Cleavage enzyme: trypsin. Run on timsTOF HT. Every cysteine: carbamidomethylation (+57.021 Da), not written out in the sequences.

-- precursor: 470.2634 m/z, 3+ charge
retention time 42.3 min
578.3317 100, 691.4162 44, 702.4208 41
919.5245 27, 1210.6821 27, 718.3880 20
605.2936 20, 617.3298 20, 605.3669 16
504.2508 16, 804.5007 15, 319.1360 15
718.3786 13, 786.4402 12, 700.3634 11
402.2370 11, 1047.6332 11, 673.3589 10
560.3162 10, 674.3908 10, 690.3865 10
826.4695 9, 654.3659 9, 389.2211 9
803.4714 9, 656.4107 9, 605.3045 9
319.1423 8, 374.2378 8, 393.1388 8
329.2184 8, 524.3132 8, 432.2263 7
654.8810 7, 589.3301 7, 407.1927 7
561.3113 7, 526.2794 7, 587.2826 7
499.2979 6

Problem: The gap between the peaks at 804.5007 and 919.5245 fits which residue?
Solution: Gap of 115.0238 observed, consistent with residue mass 115.0269 for aspartate (D).

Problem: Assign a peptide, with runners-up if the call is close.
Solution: TPYKDLLGFNIK 0.99

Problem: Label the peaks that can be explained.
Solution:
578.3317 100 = y5+, 691.4162 44 = y6+, 702.4208 41 = unknown
919.5245 27 = y8+, 1210.6821 27 = y10+, 718.3880 20 = unknown
605.2936 20 = b5+, 617.3298 20 = internal PYKDL, 605.3669 16 = unknown
504.2508 16 = unknown, 804.5007 15 = y7+, 319.1360 15 = unknown
718.3786 13 = b6+, 786.4402 12 = unknown, 700.3634 11 = b6-H2O+
402.2370 11 = unknown, 1047.6332 11 = y9+, 673.3589 10 = unknown
560.3162 10 = unknown, 674.3908 10 = y6-NH3+, 690.3865 10 = a6+
826.4695 9 = unknown, 654.3659 9 = y11++, 389.2211 9 = internal PYK
803.4714 9 = unknown, 656.4107 9 = unknown, 605.3045 9 = unknown
319.1423 8 = internal GFN, 374.2378 8 = y3+, 393.1388 8 = unknown
329.2184 8 = unknown, 524.3132 8 = y9++, 432.2263 7 = internal LGFN
654.8810 7 = unknown, 589.3301 7 = unknown, 407.1927 7 = internal YKD
561.3113 7 = y5-NH3+, 526.2794 7 = unknown, 587.2826 7 = b5-H2O+
499.2979 6 = unknown

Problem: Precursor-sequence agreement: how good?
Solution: The theoretical m/z is 470.2660, which gives an error of -5.6 ppm.

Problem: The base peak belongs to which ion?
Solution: mz=578.3317; ion=y5+; description=the last 5 residues (GFNIK), charge 1+

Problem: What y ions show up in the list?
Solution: y3, y5, y6, y7, y8, y9, y10 and y11.